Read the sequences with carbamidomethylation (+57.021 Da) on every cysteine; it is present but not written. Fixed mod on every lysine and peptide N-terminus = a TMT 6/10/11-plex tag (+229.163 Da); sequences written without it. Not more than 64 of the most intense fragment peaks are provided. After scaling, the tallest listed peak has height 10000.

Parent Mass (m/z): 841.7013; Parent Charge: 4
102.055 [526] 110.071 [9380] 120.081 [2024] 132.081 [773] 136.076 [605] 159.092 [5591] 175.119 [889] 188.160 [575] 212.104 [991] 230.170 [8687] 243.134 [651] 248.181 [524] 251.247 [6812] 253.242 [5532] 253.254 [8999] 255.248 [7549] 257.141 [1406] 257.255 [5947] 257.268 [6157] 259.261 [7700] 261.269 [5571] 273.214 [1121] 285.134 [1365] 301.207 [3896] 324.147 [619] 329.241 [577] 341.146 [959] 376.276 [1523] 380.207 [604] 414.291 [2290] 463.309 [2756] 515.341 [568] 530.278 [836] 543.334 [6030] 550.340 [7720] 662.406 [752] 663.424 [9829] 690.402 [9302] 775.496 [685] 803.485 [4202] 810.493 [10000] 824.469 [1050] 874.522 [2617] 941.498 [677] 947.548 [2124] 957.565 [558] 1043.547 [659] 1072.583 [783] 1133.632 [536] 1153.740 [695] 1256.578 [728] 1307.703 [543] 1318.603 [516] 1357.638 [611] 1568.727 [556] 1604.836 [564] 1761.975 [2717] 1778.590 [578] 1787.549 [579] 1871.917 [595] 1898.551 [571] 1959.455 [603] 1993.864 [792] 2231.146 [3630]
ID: AIEFIATGEEKNPNEEWHFLSSK
Reliability: 99%
Next best: none found
Chemical formula: C145[13C]12H238N33[15N]3O45
Theoretical neutral mass: 3362.7755 Da
Protein: GDP-L-fucose synthase (MGAL_10B027456, A0A8B6CCQ1)
Species: Mytilus galloprovincialis
Order not shown by the fragments: T7-K11, P13-E16
Peak assignments:
102.055  immonium E
110.071  immonium H
120.081  immonium F
159.092  immonium W
212.104  internal NP
230.170  whole tag
243.134  internal IE
257.141  internal HF-28
273.214  a1
285.134  internal HF
301.207  b1
324.147  internal WH
341.146  internal PNE
376.276  y1
414.291  b2
463.309  y2
515.341  a3
543.334  b3
550.340  y3
662.406  a4
663.424  y4
690.402  b4
775.496  a5
803.485  b5
810.493  y5
824.469  b11^2+
874.522  b6
947.548  y6
957.565  b7-18
1133.632  y7
1761.975  b12
2231.146  b16

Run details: Sample from Mytilus galloprovincialis. Protein cleavage by trypsin. Note that the instrument was LTQ Orbitrap Elite.